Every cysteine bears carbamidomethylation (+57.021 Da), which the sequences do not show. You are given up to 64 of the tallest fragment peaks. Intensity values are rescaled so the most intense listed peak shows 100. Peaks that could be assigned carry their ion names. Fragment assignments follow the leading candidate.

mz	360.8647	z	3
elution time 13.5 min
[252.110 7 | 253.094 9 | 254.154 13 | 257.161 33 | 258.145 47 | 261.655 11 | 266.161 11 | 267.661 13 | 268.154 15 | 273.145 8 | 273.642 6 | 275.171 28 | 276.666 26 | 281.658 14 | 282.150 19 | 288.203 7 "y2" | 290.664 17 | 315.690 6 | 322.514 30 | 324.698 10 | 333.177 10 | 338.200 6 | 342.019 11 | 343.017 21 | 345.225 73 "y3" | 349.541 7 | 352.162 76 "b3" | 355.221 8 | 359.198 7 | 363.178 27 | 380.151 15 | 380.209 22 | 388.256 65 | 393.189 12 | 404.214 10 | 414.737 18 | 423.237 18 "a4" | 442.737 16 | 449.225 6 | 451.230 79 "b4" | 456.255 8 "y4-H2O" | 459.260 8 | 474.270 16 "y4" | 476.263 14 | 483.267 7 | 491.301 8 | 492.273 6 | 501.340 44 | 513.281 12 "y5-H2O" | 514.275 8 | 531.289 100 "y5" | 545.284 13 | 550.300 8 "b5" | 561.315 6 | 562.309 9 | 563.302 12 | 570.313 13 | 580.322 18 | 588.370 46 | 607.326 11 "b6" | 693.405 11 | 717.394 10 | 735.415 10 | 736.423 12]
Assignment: VHDVVGEGIR 99%
PTMs: none
Error: -0.1 ppm
Intensity explained: 33%
Protein match: SWIM zinc finger domain protein (MXAN_0141, Q1DFZ9)
Residues: 455-464
Species: Myxococcus xanthus
Observed mass: 1079.572 Da
Order not shown by the fragments: V1-D3, I9-R10
Further peaks fit a co-eluting peptide: KHNLSLLQK (3+, m/z 360.89): b2 266.161, y2 275.171, y3 388.256, y4 501.340, b5 580.322, y5 588.370, b6 693.405

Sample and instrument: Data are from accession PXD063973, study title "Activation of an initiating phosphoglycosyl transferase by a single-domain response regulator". Sampled organism(s): Myxococcus xanthus DK 1622. Recorded for this sample: strain: DK1622 background; material: cells. Proteolysis: trypsin. Peptides were fragmented with HCD and the spectra were recorded on Orbitrap Exploris 480.